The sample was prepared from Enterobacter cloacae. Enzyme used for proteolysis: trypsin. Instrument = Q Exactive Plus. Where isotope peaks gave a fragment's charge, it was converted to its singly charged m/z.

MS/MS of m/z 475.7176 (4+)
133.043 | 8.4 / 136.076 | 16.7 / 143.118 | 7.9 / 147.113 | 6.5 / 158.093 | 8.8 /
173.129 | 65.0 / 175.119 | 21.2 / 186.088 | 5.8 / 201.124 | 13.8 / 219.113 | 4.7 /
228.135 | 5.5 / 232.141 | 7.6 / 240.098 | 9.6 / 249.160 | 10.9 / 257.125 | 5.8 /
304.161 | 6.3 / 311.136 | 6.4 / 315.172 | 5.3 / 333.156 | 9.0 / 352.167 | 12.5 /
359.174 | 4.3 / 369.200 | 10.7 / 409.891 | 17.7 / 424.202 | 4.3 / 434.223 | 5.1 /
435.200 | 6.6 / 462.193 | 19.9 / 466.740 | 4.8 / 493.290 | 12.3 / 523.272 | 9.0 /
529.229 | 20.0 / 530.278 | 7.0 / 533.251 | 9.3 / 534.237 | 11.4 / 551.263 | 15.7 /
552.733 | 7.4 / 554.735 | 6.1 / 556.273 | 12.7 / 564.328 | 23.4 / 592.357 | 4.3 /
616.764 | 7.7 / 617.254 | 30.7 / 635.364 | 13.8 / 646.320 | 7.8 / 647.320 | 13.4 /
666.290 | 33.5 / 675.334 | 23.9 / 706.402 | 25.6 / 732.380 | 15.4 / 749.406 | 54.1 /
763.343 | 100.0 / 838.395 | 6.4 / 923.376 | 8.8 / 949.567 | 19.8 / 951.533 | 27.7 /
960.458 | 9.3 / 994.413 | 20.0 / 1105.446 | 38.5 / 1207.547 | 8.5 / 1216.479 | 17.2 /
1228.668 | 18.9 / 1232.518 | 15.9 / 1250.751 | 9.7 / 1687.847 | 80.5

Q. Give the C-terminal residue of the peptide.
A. R (arginine).

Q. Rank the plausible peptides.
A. QGFFAVQQAC[Carbamidomethyl]PHC[Carbamidomethyl]HGR (near certain, 99%)

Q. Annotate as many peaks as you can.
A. 133.043: imm. C(cam); 158.093: a2; 175.119: y1; 186.088: b2; 232.141: y2; 333.156: b3; 352.167: int. GFF; 369.200: y3; 462.193: y7++; 523.272: a5; 529.229: y4; 533.251: b5-H2O; 534.237: b5-NH3; 551.263: b5; 617.254: y10-NH3++; 666.290: y5; 763.343: y6; 923.376: y7; 960.458: b9-NH3; 994.413: y8; 1105.446: y9-NH3

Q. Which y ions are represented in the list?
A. y1, y2, y3, y4, y5, y6, y7 and y8.